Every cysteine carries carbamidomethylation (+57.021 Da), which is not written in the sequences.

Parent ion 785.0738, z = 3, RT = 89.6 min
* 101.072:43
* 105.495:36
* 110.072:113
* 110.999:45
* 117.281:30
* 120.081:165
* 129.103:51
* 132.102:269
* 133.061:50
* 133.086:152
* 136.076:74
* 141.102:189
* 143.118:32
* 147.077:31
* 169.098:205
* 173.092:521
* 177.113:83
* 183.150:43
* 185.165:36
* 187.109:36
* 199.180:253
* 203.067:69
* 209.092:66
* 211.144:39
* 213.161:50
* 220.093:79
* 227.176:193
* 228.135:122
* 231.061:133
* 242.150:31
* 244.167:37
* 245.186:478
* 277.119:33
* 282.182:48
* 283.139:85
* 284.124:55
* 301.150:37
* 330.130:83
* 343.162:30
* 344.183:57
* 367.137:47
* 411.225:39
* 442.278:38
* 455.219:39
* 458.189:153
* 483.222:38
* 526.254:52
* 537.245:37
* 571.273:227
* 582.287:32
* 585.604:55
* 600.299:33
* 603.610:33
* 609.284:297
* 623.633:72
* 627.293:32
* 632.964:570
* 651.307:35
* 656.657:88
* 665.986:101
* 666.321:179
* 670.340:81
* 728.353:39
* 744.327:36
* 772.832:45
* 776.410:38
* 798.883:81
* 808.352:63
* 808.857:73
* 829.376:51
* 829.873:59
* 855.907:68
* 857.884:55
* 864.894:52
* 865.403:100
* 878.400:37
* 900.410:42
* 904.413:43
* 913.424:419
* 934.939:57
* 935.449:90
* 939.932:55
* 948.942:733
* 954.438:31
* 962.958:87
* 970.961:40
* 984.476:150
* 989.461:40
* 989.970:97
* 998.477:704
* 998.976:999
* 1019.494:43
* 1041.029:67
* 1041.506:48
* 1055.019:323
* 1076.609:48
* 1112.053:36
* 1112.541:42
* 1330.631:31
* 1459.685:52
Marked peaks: {"132.102": "y1 +L", "245.186": "y2 +L", "169.098": "b2 +AP", "282.182": "b3 +I", "411.225": "b4 +E", "526.254": "b5 +D", "798.883": "b14++", "855.907": "b15++ +N", "913.424": "b16++ +D", "948.942": "b17++ +A", "998.477": "b18++ +V", "1055.019": "b19++ +L", "227.176": "y2-H2O", "904.413": "b16-H2O++", "939.932": "b17-H2O++", "989.970": "b18-NH3++", "141.102": "a2", "367.137": "int(HND)", "110.072": "imm(H)", "136.076": "imm(Y)", "998.976": "b18++ iso1"}
Sequence: APIEDSIVRDYAEHNDAVLLL
Confidence in the match: 0.99
Other contenders: none
Modifications: none; Formula: C104H165N27O35; Calculated mass: 2352.1961 Da; Mass error: +1.5 ppm; Cleavages seen: 11 of 20; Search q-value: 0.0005; Source protein: dynamin GTPase (AXG93_1838s1110, A0A176WGT2); Protein positions: 151-171; Protein's organism: Marchantia polymorpha; Termini: one end was not made by the enzyme

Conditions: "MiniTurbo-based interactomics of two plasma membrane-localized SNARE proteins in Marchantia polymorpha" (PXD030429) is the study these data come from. This sample is of Marchantia polymorpha origin. Protein cleavage by trypsin. MS instrument: Q Exactive | fragmentation: HCD.